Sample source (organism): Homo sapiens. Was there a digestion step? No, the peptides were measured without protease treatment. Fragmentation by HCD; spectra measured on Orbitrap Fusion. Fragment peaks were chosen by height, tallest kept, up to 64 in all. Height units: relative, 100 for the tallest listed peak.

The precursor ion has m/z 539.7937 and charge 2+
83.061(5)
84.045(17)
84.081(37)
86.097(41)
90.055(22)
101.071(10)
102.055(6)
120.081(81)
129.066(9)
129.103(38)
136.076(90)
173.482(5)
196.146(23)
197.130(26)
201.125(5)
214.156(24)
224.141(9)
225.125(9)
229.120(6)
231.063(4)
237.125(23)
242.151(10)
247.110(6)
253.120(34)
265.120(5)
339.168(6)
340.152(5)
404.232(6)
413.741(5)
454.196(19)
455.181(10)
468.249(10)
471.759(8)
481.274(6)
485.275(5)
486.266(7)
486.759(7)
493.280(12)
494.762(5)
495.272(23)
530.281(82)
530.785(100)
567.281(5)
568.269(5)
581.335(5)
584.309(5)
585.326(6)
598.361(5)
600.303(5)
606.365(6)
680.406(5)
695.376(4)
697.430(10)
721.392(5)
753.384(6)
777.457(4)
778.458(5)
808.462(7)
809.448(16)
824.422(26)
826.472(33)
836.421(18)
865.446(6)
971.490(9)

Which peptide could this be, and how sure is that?
1) QLKDIVEYA: 0.98

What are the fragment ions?
84.045 -> Imm-E-H2O, 84.081 -> Imm-K-NH3, 86.097 -> Imm-L/I, 90.055 -> y1, 101.071 -> a1, 102.055 -> Imm-E, 136.076 -> Imm-Y, 201.125 -> internal DI-CO, 214.156 -> a2, 224.141 -> b2-H2O, 225.125 -> b2-NH3, 229.120 -> internal DI, 242.151 -> b2, 253.120 -> y2, 413.741 -> b7^2+, 468.249 -> b4-NH3, 485.275 -> b4, 486.266 -> b8-H2O^2+, 486.759 -> b8-NH3^2+, 495.272 -> b8^2+, 530.785 -> prec-H2O^2+, 581.335 -> b5-NH3, 598.361 -> b5, 680.406 -> b6-NH3, 697.430 -> b6, 808.462 -> b7-H2O, 809.448 -> b7-NH3, 826.472 -> b7
Likely interfering peptide: QLDDLKGAFA, charge 2, m/z 539.28; its peaks: 237.125 -> y2, 493.280 -> y5, 606.365 -> y6, 721.392 -> y7, 836.421 -> y8